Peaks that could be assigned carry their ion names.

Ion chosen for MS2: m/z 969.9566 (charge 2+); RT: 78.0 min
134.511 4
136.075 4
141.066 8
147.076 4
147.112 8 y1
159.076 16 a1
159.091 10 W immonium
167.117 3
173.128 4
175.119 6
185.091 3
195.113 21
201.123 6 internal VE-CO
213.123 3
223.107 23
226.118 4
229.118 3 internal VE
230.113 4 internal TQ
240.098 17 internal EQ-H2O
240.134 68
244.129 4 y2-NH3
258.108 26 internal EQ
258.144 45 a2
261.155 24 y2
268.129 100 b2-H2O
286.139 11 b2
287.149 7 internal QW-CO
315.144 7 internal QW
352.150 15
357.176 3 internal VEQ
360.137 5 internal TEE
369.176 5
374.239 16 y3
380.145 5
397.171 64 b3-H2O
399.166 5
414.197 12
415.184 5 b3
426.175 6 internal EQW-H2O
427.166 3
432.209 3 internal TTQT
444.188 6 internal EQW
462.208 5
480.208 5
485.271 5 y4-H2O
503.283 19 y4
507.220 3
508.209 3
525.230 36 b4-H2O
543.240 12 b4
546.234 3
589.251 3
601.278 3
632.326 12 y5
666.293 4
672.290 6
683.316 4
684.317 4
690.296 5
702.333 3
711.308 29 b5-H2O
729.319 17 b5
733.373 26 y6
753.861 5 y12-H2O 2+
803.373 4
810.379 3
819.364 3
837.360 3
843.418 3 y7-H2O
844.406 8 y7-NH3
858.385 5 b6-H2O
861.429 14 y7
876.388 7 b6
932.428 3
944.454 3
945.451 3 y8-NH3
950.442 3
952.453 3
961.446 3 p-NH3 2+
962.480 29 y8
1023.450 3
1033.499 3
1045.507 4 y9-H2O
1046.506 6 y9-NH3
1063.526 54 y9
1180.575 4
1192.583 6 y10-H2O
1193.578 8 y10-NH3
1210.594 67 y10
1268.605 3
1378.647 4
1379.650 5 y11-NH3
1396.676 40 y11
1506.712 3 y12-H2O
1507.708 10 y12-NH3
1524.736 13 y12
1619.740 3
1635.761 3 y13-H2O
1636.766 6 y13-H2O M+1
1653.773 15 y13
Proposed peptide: E[Carbamidomethyl]VEQWFTTQTEELNK [50%]; or [Carbamidomethyl]-EVEQWFTTQTEELNK [10%]; or other [40%]
These differ only in where the modification sits.

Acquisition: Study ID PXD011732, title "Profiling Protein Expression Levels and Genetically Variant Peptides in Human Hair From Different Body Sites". Sampled organism(s): Homo sapiens. Proteins were subjected to digestion with trypsin. Precursors were fragmented using HCD; instrument: Q Exactive.